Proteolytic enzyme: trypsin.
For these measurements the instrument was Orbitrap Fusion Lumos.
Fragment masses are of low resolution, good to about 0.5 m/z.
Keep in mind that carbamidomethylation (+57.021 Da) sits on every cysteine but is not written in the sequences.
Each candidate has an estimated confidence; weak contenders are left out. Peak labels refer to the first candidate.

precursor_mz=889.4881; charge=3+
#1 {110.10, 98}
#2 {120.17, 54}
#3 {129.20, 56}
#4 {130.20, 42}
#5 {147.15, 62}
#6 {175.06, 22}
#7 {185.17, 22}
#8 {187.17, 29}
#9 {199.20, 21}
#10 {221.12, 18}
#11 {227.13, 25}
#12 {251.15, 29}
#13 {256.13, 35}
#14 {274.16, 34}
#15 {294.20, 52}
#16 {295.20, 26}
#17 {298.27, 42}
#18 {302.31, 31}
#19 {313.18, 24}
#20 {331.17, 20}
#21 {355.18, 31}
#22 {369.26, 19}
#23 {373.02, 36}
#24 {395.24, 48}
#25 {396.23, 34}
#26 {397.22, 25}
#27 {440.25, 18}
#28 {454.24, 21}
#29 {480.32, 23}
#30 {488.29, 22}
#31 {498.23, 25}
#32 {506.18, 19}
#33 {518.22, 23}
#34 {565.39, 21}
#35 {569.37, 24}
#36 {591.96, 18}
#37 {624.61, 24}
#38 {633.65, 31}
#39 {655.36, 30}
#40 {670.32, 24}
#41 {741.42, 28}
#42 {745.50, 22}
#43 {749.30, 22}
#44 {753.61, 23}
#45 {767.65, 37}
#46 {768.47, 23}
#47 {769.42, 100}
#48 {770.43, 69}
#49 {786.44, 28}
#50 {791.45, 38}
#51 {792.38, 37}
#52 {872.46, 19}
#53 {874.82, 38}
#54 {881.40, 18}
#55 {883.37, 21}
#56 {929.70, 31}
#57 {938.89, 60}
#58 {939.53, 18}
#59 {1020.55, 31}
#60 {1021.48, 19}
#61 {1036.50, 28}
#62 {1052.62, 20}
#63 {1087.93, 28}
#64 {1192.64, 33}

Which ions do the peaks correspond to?
immonium H	110.10
immonium F	120.17
y1	147.15
b3++	185.17
b4++	221.12
b2	256.13
y2	294.20
b3	369.26
y3	395.24
b4	440.25
y5	565.39
b5	569.37
b11++	591.96
y17+++ or b12-H2O++	633.65
b6	670.32
b14++	767.65
b7	769.42
y7	791.45
b16++	874.82
b17-H2O++	929.70
b17++	938.89
y9	1020.55
y9 isotope	1021.48

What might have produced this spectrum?
RVIAETVPSQTTLHLTQPEAVTFK [99%]

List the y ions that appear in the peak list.
y1, y2, y3, y5, y7 and y9.

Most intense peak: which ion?
Peak at m/z 769.42, assigned b7: the first 7 residues (RVIAETV), charge 1+.